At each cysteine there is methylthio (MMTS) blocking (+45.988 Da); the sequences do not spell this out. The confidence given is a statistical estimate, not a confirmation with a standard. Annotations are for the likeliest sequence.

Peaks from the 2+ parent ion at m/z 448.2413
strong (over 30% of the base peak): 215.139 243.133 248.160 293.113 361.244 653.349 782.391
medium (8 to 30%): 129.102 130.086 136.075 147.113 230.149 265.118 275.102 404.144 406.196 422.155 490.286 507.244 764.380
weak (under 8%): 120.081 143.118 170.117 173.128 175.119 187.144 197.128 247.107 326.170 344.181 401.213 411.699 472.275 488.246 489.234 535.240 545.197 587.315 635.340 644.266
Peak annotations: 147.11 y1 +K, 248.16 y2 +T, 361.24 y3 +I, 490.29 y4 +E, 653.35 y5 +Y, 782.39 y6 +E, 243.13 b2 +LE, 406.20 b3 +Y, 535.24 b4 +E, 129.10 y1-H2O, 130.09 y1-NH3, 230.15 y2-H2O, 472.28 y4-H2O, 635.34 y5-H2O, 764.38 y6-H2O, 215.14 a2, 507.24 a4, 265.12 int. EY-CO, 275.10 int. EY-H2O, 293.11 int. EY, 326.17 int. EIT-H2O, 344.18 int. EIT, 404.14 int. EYE-H2O, 422.16 int. EYE, 136.08 imm(Y)
Shortlist:
- LEYEITK [99%]
Elemental formula: C41H66N8O14; Error: -2.0 ppm; Intensity explained: 91%; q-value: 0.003; Source protein: Ig-like domain-containing protein (MARPO_0023s0068, A0A2R6XCJ3); Protein's organism: Marchantia polymorpha; Measured neutral mass: 894.468 Da; Order taken from the database: none

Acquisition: Organism: Marchantia polymorpha. Proteolysis: trypsin. Spectra from Orbitrap Exploris 480, fragmentation method HCD.